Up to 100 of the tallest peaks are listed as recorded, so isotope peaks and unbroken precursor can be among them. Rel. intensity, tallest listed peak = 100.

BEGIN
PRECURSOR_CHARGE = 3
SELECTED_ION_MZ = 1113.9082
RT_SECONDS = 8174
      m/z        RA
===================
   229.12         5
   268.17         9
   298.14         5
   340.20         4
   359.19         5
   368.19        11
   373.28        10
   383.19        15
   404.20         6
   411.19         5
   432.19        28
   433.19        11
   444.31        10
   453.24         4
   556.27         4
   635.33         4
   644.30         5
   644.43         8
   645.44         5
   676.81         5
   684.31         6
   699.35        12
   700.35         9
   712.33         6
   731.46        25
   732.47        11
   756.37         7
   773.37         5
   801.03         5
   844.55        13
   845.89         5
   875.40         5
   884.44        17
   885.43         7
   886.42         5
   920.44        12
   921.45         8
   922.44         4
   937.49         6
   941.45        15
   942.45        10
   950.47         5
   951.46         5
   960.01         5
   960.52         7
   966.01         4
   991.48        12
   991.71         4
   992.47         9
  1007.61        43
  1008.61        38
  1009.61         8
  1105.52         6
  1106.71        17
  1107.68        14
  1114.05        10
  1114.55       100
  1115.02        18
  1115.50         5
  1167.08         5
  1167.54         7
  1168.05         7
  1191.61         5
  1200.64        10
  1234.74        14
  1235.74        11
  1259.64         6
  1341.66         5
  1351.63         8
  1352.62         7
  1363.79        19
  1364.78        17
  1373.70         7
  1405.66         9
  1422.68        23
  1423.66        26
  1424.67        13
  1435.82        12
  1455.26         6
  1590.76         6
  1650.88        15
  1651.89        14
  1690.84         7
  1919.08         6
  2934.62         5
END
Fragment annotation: y3 +LLK at 373.28, y4 +A at 444.31, y6 +SL at 644.43, y7 +S at 731.46, y8 +I at 844.55, y9 +Y at 1007.61, y11 +QV at 1234.74, y12 +E at 1363.79, y15 +DTA at 1650.88, b5 at 432.19, b8 +PGL at 699.35, b9 +G at 756.37, b10 +Q at 884.44, b11 +G at 941.45, b15 at 1351.63, b16 +A at 1422.68, b18 +PA at 1590.76, y23-17^2 at 1191.61, b5-64 at 368.19, b16-17 at 1405.66, a5 at 404.20, internal-PGL at 268.17, internal-SSLA at 359.19, internal-PAVD at 383.19, internal-PPTD at 411.19, internal-PGLGQ at 453.24, b5 isotope at 433.19, b8 isotope at 700.35, y7 isotope at 732.47, b11 isotope at 942.45, y9 isotope at 1008.61, y9 2nd isotope at 1009.61, y11 isotope at 1235.74, b15 isotope at 1352.62, y12 isotope at 1364.78, y15 isotope at 1651.89
Interpretation: LGGGM[+15.9949]PGLGQGPPTDAPAVDTAEQVYISSLALLK
Confidence in the match: 0.99
Runners-up: nothing close
Precursor error: -1.2 ppm
Matched intensity: 51%
Bonds covered: 17 of 33
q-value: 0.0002
Source protein: 26S proteasome non-ATPase regulatory subunit 14 (Psmd14, G3I179)
Protein positions: 7-40
Protein's organism: Cricetulus griseus
Precursor neutral mass: 3338.703 Da
Residues the ladder does not order: L1-M5, P6-L8, P12-D15, P17-A18, D20-A22, Q24-V25, S29-L30, L32-K34

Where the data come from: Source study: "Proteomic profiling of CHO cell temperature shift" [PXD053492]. The sample derives from Cricetulus griseus. The sample: strain: CHO-K1 (monoclonal antibody producing); material: cells; medium: SFM-II; treatment: temperature shift to 31 °C. Proteins were cut into peptides with trypsin. MS/MS on Orbitrap Eclipse, fragmentation by HCD.